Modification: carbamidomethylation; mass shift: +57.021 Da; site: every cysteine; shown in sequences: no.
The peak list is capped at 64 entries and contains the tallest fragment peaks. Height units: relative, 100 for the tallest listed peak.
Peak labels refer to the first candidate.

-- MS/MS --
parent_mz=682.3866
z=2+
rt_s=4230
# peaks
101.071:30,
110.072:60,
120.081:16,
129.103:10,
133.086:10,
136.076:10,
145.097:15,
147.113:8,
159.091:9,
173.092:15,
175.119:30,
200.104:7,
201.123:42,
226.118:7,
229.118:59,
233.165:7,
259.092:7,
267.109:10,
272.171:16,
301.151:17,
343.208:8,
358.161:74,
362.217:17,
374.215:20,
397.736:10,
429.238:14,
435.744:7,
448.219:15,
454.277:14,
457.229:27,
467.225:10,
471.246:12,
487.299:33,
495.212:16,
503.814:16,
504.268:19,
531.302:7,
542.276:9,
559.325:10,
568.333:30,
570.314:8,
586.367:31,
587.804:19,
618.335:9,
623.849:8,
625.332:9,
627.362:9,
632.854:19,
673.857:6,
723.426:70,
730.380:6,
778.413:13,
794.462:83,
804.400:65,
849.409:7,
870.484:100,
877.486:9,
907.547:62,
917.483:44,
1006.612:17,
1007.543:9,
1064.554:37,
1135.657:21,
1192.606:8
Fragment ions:
ion	m/z
y1 +R	175.12
y4 +GAA	374.22
y5 +L	487.30
y6 +V	586.37
y7 +H	723.43
y7 2+	362.22
y8 +A	794.46
y8 2+	397.74
y9 +L	907.55
y9 2+	454.28
y10 +V	1006.61
y10 2+	503.81
y11 +E	1135.66
y11 2+	568.33
y12 2+ +E	632.85
b2 +VE	229.12
b3 +E	358.16
b4 +V	457.23
b5 +L	570.31
b7 +AH	778.41
b8 +V	877.49
y11-H2O 2+	559.33
y12-H2O 2+	623.85
a2	201.12
int GAA	200.10
int EE	259.09
int EEVL	471.25
imm. H	110.07
Putative peptide: VEEVLAHVLGAAR (prob. 99%)
Mods: none | Elemental formula: C60H102N18O18 | Error: -2.4 ppm | Matched intensity: 57% | Bond coverage: 10 of 12 | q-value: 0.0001 | From protein: chorismate mutase (F7D13_15440, A0ABX6ELV2) | Precursor neutral mass: 1362.759 Da | Order not fixed by the main ion series: G10-A12
Probable co-eluting peptide: TAQFIGEQFAPR (2+, m/z 682.85): b2 173.09, y2 272.17, b3 301.15, y3 343.21, b4 448.22, y5 618.34, y7 804.40, y8 917.48, y9 1064.55, y10 1192.61

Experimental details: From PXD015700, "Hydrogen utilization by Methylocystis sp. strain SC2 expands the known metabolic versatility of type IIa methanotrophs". The specimen is from Methylocystis hydrogenophila. Cell pellets lysed by sonication in 2% sodium deoxycholate with TCEP at 95 °C, alkylated with iodoacetamide, digested with LysC and trypsin, SDC removed with TFA, C18 desalted; label-free LC-MS/MS on Q Exactive. Recorded for this sample: strain: SC2; material: cells. For digestion, trypsin was used. The instrument in this experiment was Q Exactive.